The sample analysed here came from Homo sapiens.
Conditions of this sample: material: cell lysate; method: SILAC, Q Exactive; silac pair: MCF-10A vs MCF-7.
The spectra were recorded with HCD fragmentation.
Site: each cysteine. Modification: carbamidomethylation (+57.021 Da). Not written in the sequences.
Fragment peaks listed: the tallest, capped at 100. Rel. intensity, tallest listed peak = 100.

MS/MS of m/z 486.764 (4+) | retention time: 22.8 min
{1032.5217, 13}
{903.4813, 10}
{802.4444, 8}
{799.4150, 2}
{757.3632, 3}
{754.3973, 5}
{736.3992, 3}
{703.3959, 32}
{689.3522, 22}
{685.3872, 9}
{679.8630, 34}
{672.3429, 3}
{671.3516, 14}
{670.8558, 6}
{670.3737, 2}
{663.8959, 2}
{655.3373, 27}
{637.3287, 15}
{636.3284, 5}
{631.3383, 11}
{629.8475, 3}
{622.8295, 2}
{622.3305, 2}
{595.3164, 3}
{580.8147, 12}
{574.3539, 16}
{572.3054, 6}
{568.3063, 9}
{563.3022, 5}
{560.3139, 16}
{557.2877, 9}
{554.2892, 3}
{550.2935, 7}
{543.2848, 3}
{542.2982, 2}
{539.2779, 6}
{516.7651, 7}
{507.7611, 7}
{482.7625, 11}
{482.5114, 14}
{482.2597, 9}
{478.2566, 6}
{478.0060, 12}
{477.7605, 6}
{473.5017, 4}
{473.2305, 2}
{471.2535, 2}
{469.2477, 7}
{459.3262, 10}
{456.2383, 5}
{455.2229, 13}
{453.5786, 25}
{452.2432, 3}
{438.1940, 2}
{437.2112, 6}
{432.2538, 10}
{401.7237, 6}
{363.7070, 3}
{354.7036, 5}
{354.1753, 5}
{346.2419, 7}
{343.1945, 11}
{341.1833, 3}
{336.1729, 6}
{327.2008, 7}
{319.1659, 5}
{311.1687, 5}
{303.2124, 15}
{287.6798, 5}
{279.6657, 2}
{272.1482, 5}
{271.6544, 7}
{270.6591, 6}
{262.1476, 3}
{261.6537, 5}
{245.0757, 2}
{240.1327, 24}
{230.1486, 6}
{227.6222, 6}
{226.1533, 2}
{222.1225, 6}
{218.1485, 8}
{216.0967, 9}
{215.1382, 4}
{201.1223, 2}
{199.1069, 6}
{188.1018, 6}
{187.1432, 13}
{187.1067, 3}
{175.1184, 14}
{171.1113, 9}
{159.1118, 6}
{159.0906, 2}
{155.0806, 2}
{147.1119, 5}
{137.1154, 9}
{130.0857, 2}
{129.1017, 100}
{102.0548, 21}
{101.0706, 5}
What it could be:
1. EKNTLPTKETIEQEKR (confidence 0.99)
Mods: none
Elemental formula: C82H142N24O30
Monoisotopic mass: 1943.0324 Da
Matched intensity: 50%
From protein: Thymosin beta-10 (TMSB10, P63313)
Position in protein: 25-40
Residues the ladder does not order: E1-T4
Explained peaks:
101.07,immonium Q
102.05,a(1)
175.12,y(1)
187.14,int TL-CO
188.10,int NT-CO
215.14,int TL
216.10,int NT
230.15,a(2)
240.13,b(2)-H2O
271.65,y(4)-H2O++
272.15,y(4)-NH3++
303.21,y(2)
336.17,y(5)-H2O++
354.18,b(3)-H2O
401.72,y(6)++
432.25,y(3)
452.24,y(7)++
453.58,y(11)+++
455.22,b(4)-H2O
473.23,b(4)
482.26,precursor-H2O++++
482.51,precursor-NH3++++
482.76,precursor-NH3++++ isotope
507.76,y(8)-H2O++
516.77,y(8)++
542.30,y(4)-H2O
543.28,y(4)-NH3
557.29,int PTKET
560.31,y(4)
568.31,b(5)-H2O
572.31,y(9)-NH3++
580.81,y(9)++
622.33,y(10)-H2O++
622.83,y(10)-NH3++
631.34,y(10)++
670.37,int PTKETI
670.86,y(11)-H2O++
671.35,y(5)-H2O
679.86,y(11)++
689.35,y(5)
736.40,y(12)++
802.44,y(6)
903.48,y(7)
1032.52,y(8)
Probable second peptide in the scan: TPKGPSSVEDIKAK (3+, m/z 486.27): y(1) 147.11, b(2) 199.11, y(2) 218.15, b(3) 327.20, y(3) 346.24, y(4) 459.33, y(5) 574.35, b(7) 655.34, y(6) 703.40